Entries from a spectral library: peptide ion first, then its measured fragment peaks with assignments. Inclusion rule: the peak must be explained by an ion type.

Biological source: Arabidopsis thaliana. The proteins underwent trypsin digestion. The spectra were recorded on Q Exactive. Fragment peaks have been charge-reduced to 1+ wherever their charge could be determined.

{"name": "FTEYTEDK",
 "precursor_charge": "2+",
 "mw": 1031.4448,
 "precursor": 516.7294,
 "Mz": [120.08,129.10,136.07,147.11,221.13,231.10,231.11,249.12,262.14,373.17,391.18,492.23,655.29,766.32,784.33,885.38],
 "rel_int": [100.0,10.7,10.7,16.0,43.9,9.1,28.1,7.8,32.6,10.4,15.7,40.5,43.7,6.4,58.3,54.0],
 "annotation": ["F immonium","y1-H2O","Y immonium","y1","a2","int(TE)","b2-H2O","b2","y2","y3-H2O","y3","y4","y5","y6-H2O","y6","y7"]}
P(correct): 99%

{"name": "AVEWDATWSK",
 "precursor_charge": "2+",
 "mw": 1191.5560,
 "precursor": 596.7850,
 "Mz": [129.10,130.09,143.12,147.11,159.09,171.11,234.14,270.12,288.13,300.15,420.22,521.27,574.29,592.31,689.32,707.33,893.41,1004.44,1022.45],
 "rel_int": [14.8,9.1,99.9,14.4,36.8,57.0,20.9,12.0,7.9,13.8,34.0,33.2,3.6,42.2,5.6,87.5,89.2,22.3,100.0],
 "annotation": ["y1-H2O","y1-NH3","a2","y1","W immonium","b2","y2","int(TW-H2O)","int(TW)","b3","y3","y4","y5-H2O","y5","y6-H2O","y6","y7","y8-H2O","y8"]}
P(correct): 99%